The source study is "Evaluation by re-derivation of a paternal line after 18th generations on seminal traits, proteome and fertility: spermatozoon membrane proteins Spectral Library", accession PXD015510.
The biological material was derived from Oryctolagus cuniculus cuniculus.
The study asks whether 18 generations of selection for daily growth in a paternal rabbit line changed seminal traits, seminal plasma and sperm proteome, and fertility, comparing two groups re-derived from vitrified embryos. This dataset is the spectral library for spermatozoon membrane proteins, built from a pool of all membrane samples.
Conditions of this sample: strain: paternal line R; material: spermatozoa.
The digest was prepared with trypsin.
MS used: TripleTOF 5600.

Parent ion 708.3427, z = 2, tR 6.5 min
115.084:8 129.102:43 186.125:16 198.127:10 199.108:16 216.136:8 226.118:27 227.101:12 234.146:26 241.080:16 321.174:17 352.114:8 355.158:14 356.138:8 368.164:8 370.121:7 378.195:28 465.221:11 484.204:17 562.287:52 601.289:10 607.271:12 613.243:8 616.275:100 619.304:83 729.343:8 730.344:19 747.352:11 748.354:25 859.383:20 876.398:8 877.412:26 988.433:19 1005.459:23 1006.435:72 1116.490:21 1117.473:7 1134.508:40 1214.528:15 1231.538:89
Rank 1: GKPQEEQGPSGSSK 0.99
Modifications: none | Monoisotopic mass: 1414.6688 Da | Mass error: +1.4 ppm | Share of listed intensity explained: 51% | Bond coverage: 10 of 13 | Protein: Zonadhesin (ZAN, P57999) | Position in protein: 1571-1584 | Taxon: Oryctolagus cuniculus
Identified fragments: {"619.304": "y(7)", "562.287": "y(6)", "129.102": "y(1)-H2O", "378.195": "y(4)", "226.118": "internal-PQ", "234.146": "y(2)", "1005.459": "y(10)", "1116.490": "y(11)-NH3", "859.383": "y(9)-NH3", "730.344": "y(8)-NH3", "988.433": "y(10)-NH3", "484.204": "internal-PQEE", "321.174": "y(3)", "186.125": "b(2)", "355.158": "internal-PQE", "607.271": "y(12)-NH3++", "465.221": "y(5)", "747.352": "y(8)", "601.289": "y(7)-H2O", "216.136": "y(2)-H2O", "876.398": "y(9)", "729.343": "y(8)-H2O"}